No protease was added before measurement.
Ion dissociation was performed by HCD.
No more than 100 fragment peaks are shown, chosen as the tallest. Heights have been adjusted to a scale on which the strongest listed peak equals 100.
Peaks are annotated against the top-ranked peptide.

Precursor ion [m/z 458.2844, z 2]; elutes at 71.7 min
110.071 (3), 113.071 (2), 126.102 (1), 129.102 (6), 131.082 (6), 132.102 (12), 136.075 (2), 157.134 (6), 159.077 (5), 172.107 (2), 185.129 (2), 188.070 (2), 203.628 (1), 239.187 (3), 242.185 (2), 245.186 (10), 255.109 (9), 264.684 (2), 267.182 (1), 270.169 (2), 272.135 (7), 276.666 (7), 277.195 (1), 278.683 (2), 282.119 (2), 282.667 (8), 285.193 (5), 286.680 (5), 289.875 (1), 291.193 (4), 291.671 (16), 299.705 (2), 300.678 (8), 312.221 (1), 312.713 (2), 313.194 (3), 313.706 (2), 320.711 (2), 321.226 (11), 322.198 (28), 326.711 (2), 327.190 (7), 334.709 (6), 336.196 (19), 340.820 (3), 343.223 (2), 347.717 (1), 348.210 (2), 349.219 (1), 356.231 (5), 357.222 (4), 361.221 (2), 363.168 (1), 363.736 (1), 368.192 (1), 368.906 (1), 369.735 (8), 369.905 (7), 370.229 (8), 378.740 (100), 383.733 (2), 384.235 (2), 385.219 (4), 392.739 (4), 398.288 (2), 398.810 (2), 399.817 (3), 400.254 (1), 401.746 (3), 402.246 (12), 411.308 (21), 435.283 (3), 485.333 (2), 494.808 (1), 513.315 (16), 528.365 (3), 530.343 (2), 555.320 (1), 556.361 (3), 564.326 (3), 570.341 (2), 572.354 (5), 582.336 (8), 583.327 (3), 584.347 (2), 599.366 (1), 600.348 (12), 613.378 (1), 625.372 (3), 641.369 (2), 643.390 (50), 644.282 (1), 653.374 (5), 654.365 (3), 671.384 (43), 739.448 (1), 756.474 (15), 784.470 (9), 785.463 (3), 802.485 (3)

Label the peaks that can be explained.
- y1, 132.102
- y2, 245.186
- b2, 272.135
- b3, 385.219
- b4, 513.315
- b5, 600.348
- b5^2, 300.678
- b6, 671.384
- b6^2, 336.196
- b7, 784.470
- b7^2, 392.739
- b2-NH3, 255.109
- b3-NH3, 368.192
- b5-H2O, 582.336
- b5-H2O^2, 291.671
- b6-H2O, 653.374
- b6-H2O^2, 327.190
- b7-H2O^2, 383.733
- a3, 357.222
- a5, 572.354
- a6, 643.390
- a7, 756.474
- internal RLK, 398.288
- internal LKSA, 400.254

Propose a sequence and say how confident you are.
DRLKSALL
Assignment confidence: 0.98

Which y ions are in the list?
y1 and y2.

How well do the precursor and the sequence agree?
Calculated m/z: 458.2847; error: -0.7 ppm.

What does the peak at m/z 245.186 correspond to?
The peak at m/z 245.186 is assigned to y2, which represents the last 2 residues (LL), charge 1+.

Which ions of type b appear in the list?
b2, b3, b4, b5, b6 and b7.